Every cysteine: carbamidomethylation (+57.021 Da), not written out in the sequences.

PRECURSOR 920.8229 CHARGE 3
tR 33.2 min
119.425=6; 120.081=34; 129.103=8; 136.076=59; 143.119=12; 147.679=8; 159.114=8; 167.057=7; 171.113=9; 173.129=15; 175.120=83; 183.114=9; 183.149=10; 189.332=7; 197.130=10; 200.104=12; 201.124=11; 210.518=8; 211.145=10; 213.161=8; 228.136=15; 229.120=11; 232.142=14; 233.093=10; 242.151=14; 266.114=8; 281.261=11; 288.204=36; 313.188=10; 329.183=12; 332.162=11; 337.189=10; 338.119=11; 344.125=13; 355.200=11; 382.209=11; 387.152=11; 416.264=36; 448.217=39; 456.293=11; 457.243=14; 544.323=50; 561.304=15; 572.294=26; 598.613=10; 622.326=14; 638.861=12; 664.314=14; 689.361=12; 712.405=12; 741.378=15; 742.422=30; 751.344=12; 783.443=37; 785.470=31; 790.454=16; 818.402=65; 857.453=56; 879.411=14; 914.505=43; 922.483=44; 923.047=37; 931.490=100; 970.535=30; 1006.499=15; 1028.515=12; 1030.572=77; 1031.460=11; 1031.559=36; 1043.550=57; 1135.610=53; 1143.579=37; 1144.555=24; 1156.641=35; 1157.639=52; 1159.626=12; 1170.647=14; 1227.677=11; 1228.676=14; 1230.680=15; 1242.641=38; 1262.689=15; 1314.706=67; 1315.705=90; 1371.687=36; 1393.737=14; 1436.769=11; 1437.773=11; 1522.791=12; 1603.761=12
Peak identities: 175.120 y1+ +R; 288.204 y2+ +I; 416.264 y3+ +Q; 544.323 y4+ +Q; 785.470 y6+ +QL; 914.505 y7+ +E; 1043.550 y8+ +E; 1156.641 y9+ +L; 1227.677 y10+ +A; 664.314 b5+; 712.405 y12-H2O++; 313.188 QLA internal; 329.183 IQS internal; 387.152 EEQ internal; 457.243 QIQS internal; 136.076 immonium Y; 1228.676 y10+ iso1
Sequence: YCVQLAQIQSQITALEEQLQQIR
Confidence: fairly high
PTMs: only the fixed ones; Elemental formula: C119H198N34O39S; Error: +7.0 ppm; Matched intensity: 25%; Observed mass: 2759.447 Da; Residues the ladder does not order: Y1-L5, A6-T13, Q18-L19

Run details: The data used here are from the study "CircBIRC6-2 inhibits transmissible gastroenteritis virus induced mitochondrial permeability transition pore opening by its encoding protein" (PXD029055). Source species: Sus scrofa domesticus. Conditions of this sample: strain: IPEC-J2; material: cells; genotype: overexpression of Flag-BIRC6-236aa; treatment: TGEV infection; dose: 1 MOI; time: 12 h after infection; extract: anti-Flag immunoprecipitate. Proteins were digested with trypsin. How were the spectra acquired? On Orbitrap Fusion Lumos, using HCD.